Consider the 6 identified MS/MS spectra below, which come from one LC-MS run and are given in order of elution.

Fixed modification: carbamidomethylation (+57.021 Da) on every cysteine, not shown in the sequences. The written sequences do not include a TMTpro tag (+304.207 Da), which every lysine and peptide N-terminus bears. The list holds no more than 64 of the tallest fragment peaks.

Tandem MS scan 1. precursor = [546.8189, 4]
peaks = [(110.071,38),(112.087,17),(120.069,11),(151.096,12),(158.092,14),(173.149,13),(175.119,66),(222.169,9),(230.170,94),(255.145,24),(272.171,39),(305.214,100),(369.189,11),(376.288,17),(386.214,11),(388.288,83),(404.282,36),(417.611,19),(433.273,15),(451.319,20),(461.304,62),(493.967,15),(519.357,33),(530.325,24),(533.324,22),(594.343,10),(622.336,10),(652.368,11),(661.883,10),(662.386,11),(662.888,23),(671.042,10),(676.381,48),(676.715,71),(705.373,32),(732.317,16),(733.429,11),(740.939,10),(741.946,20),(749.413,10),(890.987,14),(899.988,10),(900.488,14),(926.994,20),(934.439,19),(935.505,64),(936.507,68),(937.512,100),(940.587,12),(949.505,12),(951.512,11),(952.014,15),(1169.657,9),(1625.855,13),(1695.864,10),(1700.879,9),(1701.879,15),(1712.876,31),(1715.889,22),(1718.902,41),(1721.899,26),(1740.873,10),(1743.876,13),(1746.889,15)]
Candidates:
#1 VEGDNDKKNPR: confident, 99%
Mods: only the fixed ones | Elemental formula: C75[13C]21H161N21[15N]6O29 | Precursor error: -0.7 ppm | Neutral mass: 2183.246 Da | Residues whose order the peaks leave open: G3-D4, N5-D6
Matched peaks: 175.119 y(1), 272.171 y(2), 386.214 y(3), 417.611 y(5)+++, 493.967 y(7)+++, 890.987 y(10)++, 404.282 b(1), 533.324 b(2), 705.373 b(4), 934.439 b(6), 158.092 y(1)-NH3, 255.145 y(2)-NH3, 369.189 y(3)-NH3, 376.288 a(1), 112.087 Imm-R-NH3, 305.214 cleaved tag

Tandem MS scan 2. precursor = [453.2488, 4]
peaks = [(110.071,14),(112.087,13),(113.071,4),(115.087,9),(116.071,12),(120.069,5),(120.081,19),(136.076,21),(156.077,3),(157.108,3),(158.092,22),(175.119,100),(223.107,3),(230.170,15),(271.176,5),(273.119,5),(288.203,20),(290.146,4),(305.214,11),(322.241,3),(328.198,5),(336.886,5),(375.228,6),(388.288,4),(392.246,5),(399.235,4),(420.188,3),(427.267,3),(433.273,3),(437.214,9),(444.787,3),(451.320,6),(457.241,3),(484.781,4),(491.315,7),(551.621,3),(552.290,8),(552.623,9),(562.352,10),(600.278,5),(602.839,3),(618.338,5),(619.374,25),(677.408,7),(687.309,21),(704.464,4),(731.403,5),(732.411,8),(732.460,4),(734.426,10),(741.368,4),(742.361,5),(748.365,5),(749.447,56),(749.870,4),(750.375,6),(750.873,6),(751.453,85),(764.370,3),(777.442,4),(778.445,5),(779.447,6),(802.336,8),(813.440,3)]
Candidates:
#1 RKDDSYFDR: confident, 99%
Mods: only the fixed ones | Elemental formula: C67[13C]14H126N18[15N]4O24 | Precursor error: -0.3 ppm | Neutral mass: 1808.966 Da | Residues whose order the peaks leave open: R1-D3
Matched peaks: 175.119 y(1), 290.146 y(2), 437.214 y(3), 600.278 y(4), 687.309 y(5), 802.336 y(6), 336.886 b(3)+++, 375.228 b(4)+++, 157.108 y(1)-H2O, 158.092 y(1)-NH3, 273.119 y(2)-NH3, 420.188 y(3)-NH3, 112.087 Imm-R-NH3, 120.081 Imm-F, 136.076 Imm-Y, 305.214 cleaved tag

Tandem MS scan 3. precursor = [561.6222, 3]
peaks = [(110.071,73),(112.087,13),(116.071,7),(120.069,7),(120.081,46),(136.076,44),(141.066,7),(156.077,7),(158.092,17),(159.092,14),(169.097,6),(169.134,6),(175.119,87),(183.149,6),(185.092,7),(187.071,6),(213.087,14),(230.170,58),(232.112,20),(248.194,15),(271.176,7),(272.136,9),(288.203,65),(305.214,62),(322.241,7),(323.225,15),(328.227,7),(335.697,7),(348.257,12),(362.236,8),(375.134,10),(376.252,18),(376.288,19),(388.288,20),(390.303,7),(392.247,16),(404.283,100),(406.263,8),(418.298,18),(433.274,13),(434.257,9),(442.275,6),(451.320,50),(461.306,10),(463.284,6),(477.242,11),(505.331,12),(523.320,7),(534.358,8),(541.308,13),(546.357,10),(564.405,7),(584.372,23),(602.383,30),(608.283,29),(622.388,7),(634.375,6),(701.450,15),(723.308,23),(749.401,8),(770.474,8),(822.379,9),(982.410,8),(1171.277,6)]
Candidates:
#1 VPTVCVDMSTNR: confident, 99%
Mods: only the fixed ones | Elemental formula: C63[13C]7H120N18[15N]2O23S2 | Precursor error: -0.3 ppm | Neutral mass: 1681.845 Da | Residues whose order the peaks leave open: P2-T3, S9-N11
Matched peaks: 175.119 y(1), 477.242 y(4), 608.283 y(5), 723.308 y(6), 822.379 y(7), 982.410 y(8), 404.283 b(1), 602.383 b(3), 701.450 b(4), 158.092 y(1)-NH3, 272.136 y(2)-NH3, 584.372 b(3)-H2O, 376.288 a(1), 375.134 internal CVD, 112.087 Imm-R-NH3, 305.214 cleaved tag

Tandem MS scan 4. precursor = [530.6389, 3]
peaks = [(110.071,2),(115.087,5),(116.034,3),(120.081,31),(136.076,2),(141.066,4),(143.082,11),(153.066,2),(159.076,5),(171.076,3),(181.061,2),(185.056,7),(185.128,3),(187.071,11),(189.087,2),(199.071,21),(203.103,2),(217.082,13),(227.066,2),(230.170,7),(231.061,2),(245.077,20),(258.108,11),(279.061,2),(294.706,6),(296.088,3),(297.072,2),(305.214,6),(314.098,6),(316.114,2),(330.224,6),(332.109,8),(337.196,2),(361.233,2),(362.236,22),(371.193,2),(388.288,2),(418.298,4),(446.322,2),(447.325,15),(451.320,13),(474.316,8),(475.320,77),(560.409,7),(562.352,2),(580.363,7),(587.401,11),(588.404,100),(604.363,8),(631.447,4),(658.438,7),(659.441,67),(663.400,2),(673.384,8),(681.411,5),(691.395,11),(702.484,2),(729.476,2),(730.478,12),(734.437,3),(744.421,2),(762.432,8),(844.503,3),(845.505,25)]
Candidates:
#1 GLESAFTEK: confident, 99%
Mods: only the fixed ones | Elemental formula: C59[13C]14H118N12[15N]4O22 | Precursor error: -0.6 ppm | Neutral mass: 1588.895 Da | Residues whose order the peaks leave open: none
Matched peaks: 451.320 y(1), 580.363 y(2), 681.411 y(3), 362.236 b(1), 475.320 b(2), 604.363 b(3), 691.395 b(4), 762.432 b(5), 562.352 y(2)-H2O, 663.400 y(3)-H2O, 673.384 b(4)-H2O, 744.421 b(5)-H2O, 447.325 a(2), 734.437 a(5), 120.081 Imm-F, 305.214 cleaved tag

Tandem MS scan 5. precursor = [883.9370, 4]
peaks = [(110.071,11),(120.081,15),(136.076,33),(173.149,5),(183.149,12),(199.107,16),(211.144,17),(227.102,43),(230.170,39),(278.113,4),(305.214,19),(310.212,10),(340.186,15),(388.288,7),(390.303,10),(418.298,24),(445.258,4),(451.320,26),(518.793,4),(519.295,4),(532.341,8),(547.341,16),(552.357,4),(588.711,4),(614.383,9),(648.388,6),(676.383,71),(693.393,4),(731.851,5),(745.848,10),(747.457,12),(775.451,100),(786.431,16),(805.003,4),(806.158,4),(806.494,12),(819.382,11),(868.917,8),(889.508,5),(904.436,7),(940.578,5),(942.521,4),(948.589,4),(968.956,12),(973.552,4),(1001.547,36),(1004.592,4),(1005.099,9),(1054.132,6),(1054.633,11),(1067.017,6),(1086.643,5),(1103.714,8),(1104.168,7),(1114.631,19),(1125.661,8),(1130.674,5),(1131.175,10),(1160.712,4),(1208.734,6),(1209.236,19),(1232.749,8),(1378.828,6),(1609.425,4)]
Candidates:
#1 TMVGFGPEDDHFVAELTYNYGVGDYK: probable, 90%
Mods: only the fixed ones | Elemental formula: C149[13C]14H236N32[15N]4O49S | Precursor error: +1.0 ppm | Neutral mass: 3531.719 Da | Residues whose order the peaks leave open: T1-G4, F5-H11, L16-Y20, G21-V22, G23-D24
Matched peaks: 451.320 y(1), 614.383 y(2), 786.431 y(4), 942.521 y(6), 693.393 b(4), 745.848 b(11)++, 819.382 b(12)++, 868.917 b(13)++, 904.436 b(14)++, 968.956 b(15)++, 519.295 b(2)-H2O, 1067.017 b(17)-H2O++, 110.071 Imm-H, 120.081 Imm-F, 136.076 Imm-Y, 305.214 cleaved tag

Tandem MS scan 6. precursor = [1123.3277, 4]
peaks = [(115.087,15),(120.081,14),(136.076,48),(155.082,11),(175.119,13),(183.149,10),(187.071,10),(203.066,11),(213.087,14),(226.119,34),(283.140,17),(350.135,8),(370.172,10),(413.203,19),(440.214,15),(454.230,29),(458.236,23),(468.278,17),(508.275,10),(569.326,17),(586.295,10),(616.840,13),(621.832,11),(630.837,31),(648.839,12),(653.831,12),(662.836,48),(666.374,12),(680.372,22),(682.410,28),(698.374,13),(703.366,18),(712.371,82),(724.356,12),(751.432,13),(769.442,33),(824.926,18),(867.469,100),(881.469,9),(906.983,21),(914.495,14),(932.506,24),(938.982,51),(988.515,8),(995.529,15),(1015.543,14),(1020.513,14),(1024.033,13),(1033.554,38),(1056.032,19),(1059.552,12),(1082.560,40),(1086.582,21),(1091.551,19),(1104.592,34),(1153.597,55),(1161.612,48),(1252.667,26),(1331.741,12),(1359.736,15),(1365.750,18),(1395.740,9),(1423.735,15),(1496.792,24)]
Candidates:
#1 YTLSYTAGPQGSPLSDPDVQITGNNIMLVASQPALQGPER: probable, 90%
Mods: only the fixed ones | Elemental formula: C190[13C]7H314N50[15N]2O65S | Precursor error: +1.3 ppm | Neutral mass: 4489.282 Da | Residues whose order the peaks leave open: P9-I26, P33-L35, G37-E39
Matched peaks: 175.119 y(1), 458.236 y(4), 586.295 y(5), 867.469 y(8), 995.529 y(9), 1082.560 y(10), 1153.597 y(11), 1252.667 y(12), 1365.750 y(13), 1496.792 y(14), 468.278 b(1), 569.326 b(2), 682.410 b(3), 769.442 b(4), 932.506 b(5), 1033.554 b(6), 1104.592 b(7), 1161.612 b(8), 938.982 y(18)-H2O++, 1423.735 y(27)-NH3++, 751.432 b(4)-H2O, 914.495 b(5)-H2O, 1015.543 b(6)-H2O, 1086.582 b(7)-H2O, 155.082 internal GP, 203.066 internal SD, 213.087 internal DP, 226.119 internal PQ, 283.140 internal GPQ, 370.172 internal PQGS, 413.203 internal PLSD, 440.214 internal PDVQ, 136.076 Imm-Y

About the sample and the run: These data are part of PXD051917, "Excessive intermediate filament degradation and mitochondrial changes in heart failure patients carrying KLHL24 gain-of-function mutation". The sample was taken from Homo sapiens. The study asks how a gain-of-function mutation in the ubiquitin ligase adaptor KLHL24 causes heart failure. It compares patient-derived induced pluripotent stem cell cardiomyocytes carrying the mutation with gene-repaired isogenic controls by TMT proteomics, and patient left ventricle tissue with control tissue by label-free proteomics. Proteins were digested with trypsin. Run on Orbitrap Exploris 480, fragmented with HCD.